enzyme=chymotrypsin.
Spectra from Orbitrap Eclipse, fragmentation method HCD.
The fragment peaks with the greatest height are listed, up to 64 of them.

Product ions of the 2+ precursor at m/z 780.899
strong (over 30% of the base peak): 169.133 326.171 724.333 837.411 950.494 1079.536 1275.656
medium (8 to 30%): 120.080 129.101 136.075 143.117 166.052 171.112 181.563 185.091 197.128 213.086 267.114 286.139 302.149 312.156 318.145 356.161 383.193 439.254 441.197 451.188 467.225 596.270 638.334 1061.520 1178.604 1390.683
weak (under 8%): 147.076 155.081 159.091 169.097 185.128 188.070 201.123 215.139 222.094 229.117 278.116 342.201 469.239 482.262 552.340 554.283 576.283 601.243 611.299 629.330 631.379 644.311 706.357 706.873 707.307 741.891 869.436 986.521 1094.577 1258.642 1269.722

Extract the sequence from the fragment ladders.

For precursor m/z 780.899 and charge 2+: neutral mass 1559.783 Da.

y ions, from the C-terminus, starting at water plus a proton (19.018):
y? 467.225: +448.207 = unidentified residues
y? 596.270: +129.045 = E
y? 724.333: +128.063 = Q
y? 837.411: +113.078 = L/I
y? 950.494: +113.083 = L/I
y? 1079.536: +129.042 = E
y? 1178.604: +99.068 = V
y? 1275.656: +97.052 = P
y? 1390.683: +115.027 = D
Between the last y ion and the whole peptide (MH+): 170.11 = tentatively A + V, or G + L/I, order unknown

b series (read from the N-terminus; start 1.007, a proton):
b2 171.112: +170.105 = tentatively A + V, or G + L/I, order unknown
b3 286.139: +115.027 = D
b4 383.193: +97.054 = P
b5 482.262: +99.069 = V
b6 611.299: +129.037 = E
b? 1094.577: +483.278 = unidentified residues
Last b ion to MH+ minus water: 448.20 = unidentified residues

The steps fix [170.105]DPVELLQE[448.207], where a mass stands for residues that they leave open. I and L are not distinguished.

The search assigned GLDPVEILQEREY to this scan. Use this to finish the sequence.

GL accounts for the 170.105 gap (calc. 170.106).
REY accounts for the 448.207 gap (calc. 448.207).
The peptide's calculated mass is 1559.783 Da.

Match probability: 99%
Marked peaks: Y immonium (136.075) | a2 (143.117) | internal PV-CO (169.133) | b2 (171.112) | internal DP-CO (185.091) | internal PV (197.128) | internal LD-CO (201.123) | internal DP (213.086) | internal LD (229.117) | b3 (286.139) | internal DPV (312.156) | internal LDP (326.171) | internal VEI (342.201) | b4 (383.193) | internal PVEI (439.254) | internal DPVE (441.197) | y3 (467.225) | b5 (482.262) | internal PVEIL (552.340) | y4 (596.270) | b6 (611.299) | y10-H2O 2+ (629.330) | y10 2+ (638.334) | y5-NH3 (707.307) | y5 (724.333) | y6 (837.411) | y7 (950.494) | y8-H2O (1061.520) | y8 (1079.536) | b10 (1094.577) | y9 (1178.604) | y10-NH3 (1258.642) | y10 (1275.656) | y11 (1390.683)